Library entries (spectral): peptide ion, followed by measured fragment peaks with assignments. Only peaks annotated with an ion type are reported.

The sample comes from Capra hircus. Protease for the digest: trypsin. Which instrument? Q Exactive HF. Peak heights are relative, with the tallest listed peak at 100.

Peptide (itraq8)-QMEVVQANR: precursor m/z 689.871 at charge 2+
101.07 -> 21 "immonium Q"
102.05 -> 18 "immonium E"
104.05 -> 14 "immonium M"
112.09 -> 22 "immonium R-NH3"
158.09 -> 28 "y1-NH3"
175.12 -> 100 "y1"
272.14 -> 34 "y2-NH3"
289.16 -> 20 "y2"
360.20 -> 17 "y3"
405.27 -> 22 "a1"
433.27 -> 92 "b1"
488.26 -> 22 "y4"
564.31 -> 15 "b2"
587.32 -> 22 "y5"
686.39 -> 34 "y6"
693.35 -> 37 "b3"
815.43 -> 26 "y7"
816.44 -> 28 "y7+i"
946.47 -> 21 "y8"
Estimated confidence: 0.99

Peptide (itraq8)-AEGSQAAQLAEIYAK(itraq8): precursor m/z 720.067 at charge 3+
101.07 -> 72 "immonium Q"
102.06 -> 14 "immonium E"
136.08 -> 42 "immonium Y"
143.08 -> 17 "AA internal"
157.13 -> 11 "LA-CO internal"
185.13 -> 22 "LA internal"
201.09 -> 37 "AE internal"
271.14 -> 13 "QAA internal"
305.21 -> 34 "intact tag"
313.19 -> 13 "AQL internal"
376.24 -> 63 "b1"
451.31 -> 89 "y1"
505.29 -> 44 "b2"
522.35 -> 77 "y2"
562.31 -> 23 "b3"
631.34 -> 30 "b4-H2O"
649.34 -> 27 "b4"
685.41 -> 90 "y3"
749.40 -> 14 "a5"
759.39 -> 20 "b5-H2O"
777.40 -> 98 "b5"
798.50 -> 19 "y4"
848.44 -> 100 "b6"
919.47 -> 79 "b7"
927.54 -> 21 "y5"
1047.53 -> 96 "b8"
1160.61 -> 15 "b9"
Estimated confidence: 0.99